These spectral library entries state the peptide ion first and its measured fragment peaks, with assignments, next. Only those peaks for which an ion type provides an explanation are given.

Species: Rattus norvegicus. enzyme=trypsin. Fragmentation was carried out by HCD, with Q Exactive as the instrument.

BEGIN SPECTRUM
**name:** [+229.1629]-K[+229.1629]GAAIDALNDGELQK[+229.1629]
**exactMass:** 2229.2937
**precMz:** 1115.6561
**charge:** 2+
idx	MZ	relative abundance	label
1	230.170	100	whole tag
2	376.276	39	y1
3	504.332	9	y2
4	543.341	8	b7^2
5	559.435	11	a1
6	587.426	25	b1
7	617.418	23	y3
8	644.449	11	b2
9	715.484	13	b3
10	758.527	9	a4
11	786.521	13	b4
12	803.481	33	y5
13	899.603	7	b5
14	1014.634	61	b6
15	1216.678	26	y9
16	1427.826	14	b10
END SPECTRUM
Estimated confidence: near certain